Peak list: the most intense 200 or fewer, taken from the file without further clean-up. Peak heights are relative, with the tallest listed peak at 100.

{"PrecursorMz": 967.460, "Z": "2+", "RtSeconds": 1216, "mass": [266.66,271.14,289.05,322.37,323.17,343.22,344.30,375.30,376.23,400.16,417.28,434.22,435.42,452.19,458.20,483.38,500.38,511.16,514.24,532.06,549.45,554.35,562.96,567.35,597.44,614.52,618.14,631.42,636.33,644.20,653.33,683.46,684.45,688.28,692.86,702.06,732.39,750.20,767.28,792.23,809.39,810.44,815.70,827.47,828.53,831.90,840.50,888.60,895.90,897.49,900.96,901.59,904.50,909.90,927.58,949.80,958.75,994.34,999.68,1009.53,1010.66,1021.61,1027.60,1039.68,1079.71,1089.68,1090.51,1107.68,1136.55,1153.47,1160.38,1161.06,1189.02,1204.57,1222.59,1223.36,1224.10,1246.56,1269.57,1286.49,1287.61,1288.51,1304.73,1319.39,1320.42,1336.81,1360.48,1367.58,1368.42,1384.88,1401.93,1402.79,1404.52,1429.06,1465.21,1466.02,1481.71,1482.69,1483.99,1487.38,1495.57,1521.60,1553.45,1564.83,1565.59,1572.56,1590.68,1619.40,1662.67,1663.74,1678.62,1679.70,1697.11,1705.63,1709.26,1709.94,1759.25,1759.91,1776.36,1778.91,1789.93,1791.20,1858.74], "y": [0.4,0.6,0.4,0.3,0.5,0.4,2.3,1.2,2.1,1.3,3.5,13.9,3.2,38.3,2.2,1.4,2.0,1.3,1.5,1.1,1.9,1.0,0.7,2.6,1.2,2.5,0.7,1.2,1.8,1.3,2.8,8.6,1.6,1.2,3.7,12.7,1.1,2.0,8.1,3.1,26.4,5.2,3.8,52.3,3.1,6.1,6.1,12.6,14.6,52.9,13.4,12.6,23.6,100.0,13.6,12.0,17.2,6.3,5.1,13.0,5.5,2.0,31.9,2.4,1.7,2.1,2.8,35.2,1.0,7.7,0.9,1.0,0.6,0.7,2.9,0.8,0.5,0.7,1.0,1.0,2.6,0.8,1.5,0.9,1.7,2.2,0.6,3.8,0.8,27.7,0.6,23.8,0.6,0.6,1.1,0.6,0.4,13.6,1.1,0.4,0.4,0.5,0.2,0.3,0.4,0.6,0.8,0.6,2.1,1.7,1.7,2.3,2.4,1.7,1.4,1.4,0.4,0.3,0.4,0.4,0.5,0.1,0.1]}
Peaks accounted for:
344.30,b1
434.22,y3-H2O
452.19,y3
500.38,b2
567.35,y4
614.52,b3
683.46,b4-H3PO4
684.45,b4-H3PO4 isotope
692.86,b10-H3PO4++
809.39,y6-H2O
827.47,y6
828.53,y6 isotope
958.75,prec-H2O++
994.34,b6
1009.53,b7-H3PO4
1010.66,b7-H3PO4 isotope
1039.68,y8
1089.68,b7-H2O
1090.51,b7-NH3
1107.68,b7
1153.47,y9
1222.59,y10-H3PO4
1336.81,y11-H3PO4
1367.58,b9
1368.42,b9 isotope
1384.88,b10-H3PO4
1482.69,b10
Proposed sequence: (tmt)-NRNS(ph)NVIPYDYNR [99%]
Formula: C77[13C]4H126N24[15N]O28P
Theoretical neutral mass: 1932.9046 Da
Intensity explained: 40%
Bonds covered: 9 of 12
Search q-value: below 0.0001
Source protein: Receptor-type tyrosine-protein phosphatase C (PTPRC, P08575)
Residues: 972-984
Protein's organism: Homo sapiens
Observed mass: 1932.905 Da
Order not fixed by the main ion series: P8-Y9, Y11-R13

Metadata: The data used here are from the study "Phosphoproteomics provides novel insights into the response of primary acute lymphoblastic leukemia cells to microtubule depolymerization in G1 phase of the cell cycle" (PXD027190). The sample was obtained from Homo sapiens. Conditions of this sample: strain: ALL-5 primary acute lymphoblastic leukemia cells; material: cells (G1 phase, elutriated); health: acute lymphoblastic leukemia; medium: Iscove's Modified Dulbecco's Medium with supplements; extract: phosphopeptide enriched (TiO2 and Fe-NTA). Protein cleavage by trypsin. The mass spectrometer used for acquisition was Orbitrap Fusion Lumos. The fragment scans are low resolution (about ±0.5 m/z).